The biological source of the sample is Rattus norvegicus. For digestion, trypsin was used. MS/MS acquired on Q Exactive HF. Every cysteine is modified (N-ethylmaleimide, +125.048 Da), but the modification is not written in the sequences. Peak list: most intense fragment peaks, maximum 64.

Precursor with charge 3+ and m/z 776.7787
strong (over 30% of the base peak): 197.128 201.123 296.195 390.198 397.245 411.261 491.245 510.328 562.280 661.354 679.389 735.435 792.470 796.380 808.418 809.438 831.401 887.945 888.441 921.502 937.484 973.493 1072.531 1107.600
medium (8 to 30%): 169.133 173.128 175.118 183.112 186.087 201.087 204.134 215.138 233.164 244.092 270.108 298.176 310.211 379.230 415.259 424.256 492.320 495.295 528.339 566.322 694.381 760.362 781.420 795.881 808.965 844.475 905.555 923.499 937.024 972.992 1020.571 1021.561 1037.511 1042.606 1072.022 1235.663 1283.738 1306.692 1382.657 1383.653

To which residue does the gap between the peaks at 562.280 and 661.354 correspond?
The gap equals 99.074 and corresponds to valine (V), which has a residue mass of 99.068.

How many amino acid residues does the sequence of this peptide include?
The peptide is 23 residues long.

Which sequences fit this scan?
VTLTLPVLNAAQSVIFVATGEGK
Reliability: 99%

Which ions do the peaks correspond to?
a2 = 173.128, b2-H2O = 183.112, b2 = 201.123, y2 = 204.134, int GEG = 244.092, b3-H2O = 296.195, int LPV = 310.211, y4 = 390.198, b4-H2O = 397.245, int TLPV = 411.261, b4 = 415.259, int PVLN = 424.256, y5 = 491.245, int PVLNA = 495.295, b5-H2O = 510.328, b5 = 528.339, y6 = 562.280, y7 = 661.354, y8 = 808.418, y9 = 921.502, y10 = 1020.571, y11 = 1107.600, y12 = 1235.663, y13 = 1306.692

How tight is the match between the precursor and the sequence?
The computed m/z is 776.7773; the error is therefore +1.8 ppm.